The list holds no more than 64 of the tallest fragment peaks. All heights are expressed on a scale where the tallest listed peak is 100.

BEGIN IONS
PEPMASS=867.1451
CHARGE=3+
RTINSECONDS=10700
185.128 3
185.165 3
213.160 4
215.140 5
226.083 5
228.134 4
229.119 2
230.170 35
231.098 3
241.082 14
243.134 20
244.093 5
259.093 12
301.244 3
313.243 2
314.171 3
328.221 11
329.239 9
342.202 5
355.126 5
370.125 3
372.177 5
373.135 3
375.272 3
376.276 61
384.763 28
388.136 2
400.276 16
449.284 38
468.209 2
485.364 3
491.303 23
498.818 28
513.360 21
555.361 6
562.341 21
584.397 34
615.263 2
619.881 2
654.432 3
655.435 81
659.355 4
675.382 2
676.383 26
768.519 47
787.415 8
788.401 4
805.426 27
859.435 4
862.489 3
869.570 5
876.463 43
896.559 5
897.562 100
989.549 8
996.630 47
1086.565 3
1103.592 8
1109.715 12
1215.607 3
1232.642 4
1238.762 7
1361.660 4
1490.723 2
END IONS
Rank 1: (+229.16)-VAIAALEVLEEENLAENADK(+229.16)
Assignment confidence: very strong
Mass error: -0.9 ppm | Matched intensity: 85% | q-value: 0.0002 | Precursor neutral mass: 2598.413 Da | Order not fixed by the main ion series: none
Peak identities: int. AI 185.128 | int. VL-CO 185.165 | int. VL 213.160 | int. LE-CO 215.140 | int. EN-H2O 226.083 | int. NL 228.134 | int. EV 229.119 | tag ion 230.170 | int. EE-CO 231.098 | int. EE-H2O 241.082 | int. LE 243.134 | int. EN 244.093 | int. EE 259.093 | a1 301.244 | int. ALE 314.171 | b1 329.239 | int. LEV 342.202 | int. EEN-H2O 355.126 | int. EEE-H2O 370.125 | int. LEE 372.177 | int. EEN 373.135 | y1 376.276 | int. EEE 388.136 | b2 400.276 | a3 485.364 | y2 491.303 | b3 513.360 | y3 562.341 | b4 584.397 | b5 655.435 | y4-NH3 659.355 | y4 676.383 | b6 768.519 | y5-H2O 787.415 | y5-NH3 788.401 | y5 805.426 | y6-NH3 859.435 | a7 869.570 | y6 876.463 | b7 897.562 | y7 989.549 | b8 996.630 | y8-NH3 1086.565 | y8 1103.592 | b9 1109.715 | y9-NH3 1215.607 | y9 1232.642 | b10 1238.762 | y11 1490.723

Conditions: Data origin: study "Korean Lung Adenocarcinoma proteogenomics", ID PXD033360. The sample analysed here came from Homo sapiens. Experimental condition: material: lung tissue; clinical group: never-smoker lung adenocarcinoma without EGFR or ALK alteration; extract: tryptic peptides, high-pH reversed-phase fraction, global proteome; fraction: 9. Peptides were produced with trypsin as the protease. Spectra were recorded on Q Exactive using HCD fragmentation.